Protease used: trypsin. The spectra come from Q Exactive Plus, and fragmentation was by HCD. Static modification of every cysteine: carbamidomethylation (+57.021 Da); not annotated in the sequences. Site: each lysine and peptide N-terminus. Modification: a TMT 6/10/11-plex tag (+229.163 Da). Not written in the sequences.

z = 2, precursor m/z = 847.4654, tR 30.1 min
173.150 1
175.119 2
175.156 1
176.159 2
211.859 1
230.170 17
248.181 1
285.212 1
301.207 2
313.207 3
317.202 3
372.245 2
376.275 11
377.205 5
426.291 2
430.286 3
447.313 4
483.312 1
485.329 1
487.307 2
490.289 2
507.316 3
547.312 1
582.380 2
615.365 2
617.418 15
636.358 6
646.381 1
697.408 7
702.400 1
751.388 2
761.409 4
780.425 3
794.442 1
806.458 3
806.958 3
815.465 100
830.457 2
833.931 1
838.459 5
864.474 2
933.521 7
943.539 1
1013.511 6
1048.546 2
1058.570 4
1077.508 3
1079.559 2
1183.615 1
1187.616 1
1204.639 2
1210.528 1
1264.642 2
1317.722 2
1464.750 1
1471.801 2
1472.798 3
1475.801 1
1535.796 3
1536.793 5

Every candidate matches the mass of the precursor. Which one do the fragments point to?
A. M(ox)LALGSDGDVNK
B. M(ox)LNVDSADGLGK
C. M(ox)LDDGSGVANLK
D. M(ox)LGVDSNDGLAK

It's D: M(ox)LGVDSNDGLAK. The matched b and y ions number 5 for A, 5 for B, 5 for C and 13 for D.

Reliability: 0.99
Assigned peaks: 230.170 intact tag | 376.275 y1 | 377.205 b1 | 426.291 b2-CH4SO | 430.286 y2-NH3 | 447.313 y2 | 483.312 b3-CH4SO | 490.289 b2 | 547.312 b3 | 582.380 b4-CH4SO | 617.418 y4 | 646.381 b4 | 697.408 b5-CH4SO | 761.409 b5 | 815.465 parent-CH4SO(2+) | 838.459 parent-H2O(2+) | 933.521 y7 | 1013.511 b8-CH4SO | 1048.546 y8 | 1077.508 b8 | 1183.615 b10-CH4SO | 1187.616 y10-NH3 | 1204.639 y10 | 1317.722 y11